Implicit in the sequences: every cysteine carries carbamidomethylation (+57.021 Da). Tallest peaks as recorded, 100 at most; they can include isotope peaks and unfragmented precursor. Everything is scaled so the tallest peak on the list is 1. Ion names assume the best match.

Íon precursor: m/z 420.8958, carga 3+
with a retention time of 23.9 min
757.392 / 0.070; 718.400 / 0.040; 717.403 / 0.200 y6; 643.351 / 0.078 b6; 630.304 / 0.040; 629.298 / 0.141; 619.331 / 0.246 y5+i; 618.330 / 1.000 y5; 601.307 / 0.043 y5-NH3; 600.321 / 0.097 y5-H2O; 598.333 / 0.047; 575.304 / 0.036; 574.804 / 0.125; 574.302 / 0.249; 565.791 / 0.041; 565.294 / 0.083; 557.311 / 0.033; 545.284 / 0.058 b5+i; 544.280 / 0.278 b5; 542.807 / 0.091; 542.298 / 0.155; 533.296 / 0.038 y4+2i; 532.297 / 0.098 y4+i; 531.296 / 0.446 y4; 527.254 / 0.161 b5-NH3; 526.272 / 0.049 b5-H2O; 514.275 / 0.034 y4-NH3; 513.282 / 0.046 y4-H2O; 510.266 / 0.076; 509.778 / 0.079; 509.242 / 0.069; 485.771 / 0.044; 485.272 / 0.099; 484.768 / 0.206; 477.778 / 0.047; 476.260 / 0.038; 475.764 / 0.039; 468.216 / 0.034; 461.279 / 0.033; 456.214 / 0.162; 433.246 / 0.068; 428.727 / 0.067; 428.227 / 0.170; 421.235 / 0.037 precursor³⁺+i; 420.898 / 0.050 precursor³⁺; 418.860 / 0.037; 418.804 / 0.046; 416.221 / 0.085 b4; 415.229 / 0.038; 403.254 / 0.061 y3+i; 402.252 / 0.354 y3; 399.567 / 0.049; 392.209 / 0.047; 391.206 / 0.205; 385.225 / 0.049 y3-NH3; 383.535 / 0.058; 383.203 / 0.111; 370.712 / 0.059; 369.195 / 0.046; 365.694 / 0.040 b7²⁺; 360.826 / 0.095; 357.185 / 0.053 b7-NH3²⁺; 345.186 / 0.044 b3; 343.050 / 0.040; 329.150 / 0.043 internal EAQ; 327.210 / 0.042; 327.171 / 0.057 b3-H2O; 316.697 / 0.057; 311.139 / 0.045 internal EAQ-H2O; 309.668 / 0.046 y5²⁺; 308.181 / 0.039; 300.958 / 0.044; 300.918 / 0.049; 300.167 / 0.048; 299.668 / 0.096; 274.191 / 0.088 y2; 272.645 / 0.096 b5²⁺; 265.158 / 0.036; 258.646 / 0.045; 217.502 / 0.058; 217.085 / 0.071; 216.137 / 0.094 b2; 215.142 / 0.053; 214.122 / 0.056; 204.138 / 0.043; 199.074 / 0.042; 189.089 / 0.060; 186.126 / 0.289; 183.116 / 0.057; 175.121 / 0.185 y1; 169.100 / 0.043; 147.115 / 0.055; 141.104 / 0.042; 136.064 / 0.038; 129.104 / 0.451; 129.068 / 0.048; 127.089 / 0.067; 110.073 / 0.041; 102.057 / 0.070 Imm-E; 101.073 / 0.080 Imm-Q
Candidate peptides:
1) SKEAQVSEQVR	near certain
Formula: C51H89N17O20
Calculated mass: 1259.6470 Da
Intensity explained: 46%
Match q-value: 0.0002
Protein: MarR family transcriptional regulator (CNY62_00785, A0A1D2KIB3)
Taxon: Brochothrix thermosphacta
Neutral mass: 1259.666 Da

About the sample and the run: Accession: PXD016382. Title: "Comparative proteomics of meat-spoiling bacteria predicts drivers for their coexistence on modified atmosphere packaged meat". The proteins underwent trypsin digestion. For these measurements the instrument was Q Exactive HF-X and fragmentation was done by HCD.